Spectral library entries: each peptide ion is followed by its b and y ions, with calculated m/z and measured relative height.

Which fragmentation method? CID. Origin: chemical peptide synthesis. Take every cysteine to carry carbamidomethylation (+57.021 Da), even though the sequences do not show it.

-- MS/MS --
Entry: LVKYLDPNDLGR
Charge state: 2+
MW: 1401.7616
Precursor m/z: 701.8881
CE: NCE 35
213.160  1 b2+;
232.140  1 y2+;
336.177  1 y6++;
341.255  4 b3+;
345.224  10 y3+;
415.245  1 b7++;
450.233  1 y8++;
460.251  1 y4+;
472.266  1 b8++;
504.318  17 b4+;
574.294  1 y5+;
586.322  1 b10++;
595.812  78 y10++;
617.402  15 b5+;
645.346  7 y11++;
671.347  100 y6+;
732.429  51 b6+;
786.374  29 y7+;
829.482  1 b7+;
899.458  33 y8+;
943.525  1 b8+;
1058.552  11 b9+;
1062.521  41 y9+;
1171.636  1 b10+;
1190.616  8 y10+;
1228.657  1 b11+;
1289.685  1 y11+

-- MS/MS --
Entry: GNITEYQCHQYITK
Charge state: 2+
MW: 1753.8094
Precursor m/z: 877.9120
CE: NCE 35
248.160  3 y2+;
285.156  3 b3+;
361.245  13 y3+;
386.203  6 b4+;
475.232  1 y7++;
515.246  7 b5+;
524.308  32 y4+;
539.261  1 y8++;
552.232  1 b9++;
616.262  4 b10++;
620.793  21 y9++;
652.366  26 y5+;
678.309  12 b6+;
685.314  11 y10++;
697.793  9 b11++;
735.838  100 y11++;
754.335  7 b12++;
789.425  43 y6+;
792.380  44 y12++;
804.859  15 b13++;
806.368  11 b7+;
849.401  7 y13++;
949.456  71 y7+;
966.399  6 b8+;
1077.515  59 y8+;
1103.458  27 b9+;
1231.516  38 b10+;
1240.578  87 y9+;
1369.620  35 y10+;
1394.579  32 b11+;
1470.668  27 y11+;
1507.663  61 b12+;
1583.752  1 y12+;
1608.711  11 b13+

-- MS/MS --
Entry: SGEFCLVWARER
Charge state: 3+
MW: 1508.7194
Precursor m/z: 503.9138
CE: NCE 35
145.061  2 b2+;
175.119  1 y1+;
230.635  1 y3++;
266.154  1 y4++;
274.103  8 b3+;
304.162  1 y2+;
359.193  12 y5++;
408.727  9 y6++;
421.172  3 b4+;
460.263  1 y3+;
465.269  12 y7++;
531.300  1 y4+;
545.285  34 y8++;
581.202  1 b5+;
618.819  100 y9++;
668.311  1 b11++;
683.340  54 y10++;
694.286  1 b6+;
711.851  17 y11++;
717.379  2 y5+;
793.355  2 b7+;
979.434  1 b8+;
1050.471  1 b9+

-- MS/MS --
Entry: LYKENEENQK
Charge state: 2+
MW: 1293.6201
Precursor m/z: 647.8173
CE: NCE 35
275.171  3 y2+;
277.155  4 b2+;
324.153  1 y5++;
324.671  1 b5++;
381.175  2 y6++;
389.193  15 b6++;
389.214  15 y3+;
405.250  4 b3+;
453.714  2 b7++;
509.744  100 y8++;
510.735  5 b8++;
518.257  19 y4+;
534.292  48 b4+;
591.275  34 y9++;
761.342  27 y6+;
777.378  11 b6+;
890.385  56 y7+;
906.420  12 b7+;
1018.480  25 y8+;
1020.463  7 b8+;
1148.522  12 b9+

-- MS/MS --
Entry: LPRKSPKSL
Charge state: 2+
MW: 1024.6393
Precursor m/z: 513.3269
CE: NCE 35
211.144  1 b2+;
219.134  1 y2+;
291.690  1 b5++;
330.208  1 y6++;
340.216  2 b6++;
347.229  4 y3+;
367.245  2 b3+;
404.264  100 b7++;
408.259  3 y7++;
444.282  5 y4+;
447.780  17 b8++;
456.785  20 y8++;
495.340  15 b4+;
531.314  1 y5+;
582.372  7 b5+;
659.409  1 y6+;
679.425  1 b6+;
807.520  4 b7+;
815.510  1 y7+;
912.562  1 y8+

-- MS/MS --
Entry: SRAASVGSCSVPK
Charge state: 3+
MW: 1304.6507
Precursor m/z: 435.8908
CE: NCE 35
147.113  3 y1+;
158.092  1 b3++;
172.121  4 y3++;
193.611  1 b4++;
237.127  1 b5++;
244.140  30 b2+;
244.166  30 y2+;
286.661  12 b6++;
315.172  6 b7++;
315.178  6 b3+;
339.168  6 y6++;
343.234  10 y3+;
358.688  22 b8++;
367.679  29 y7++;
386.215  4 b4+;
417.213  26 y8++;
430.266  100 y4+;
438.703  1 b9++;
473.247  14 b5+;
482.219  3 b10++;
496.247  2 y10++;
531.753  77 b11++;
531.766  77 y11++;
572.315  26 b6+;
580.280  7 b12++;
590.297  6 y5+;
609.817  3 y12++;
629.337  6 b7+;
677.329  7 y6+;
716.369  16 b8+;
734.350  12 y7+;
833.419  1 y8+;
963.431  1 b10+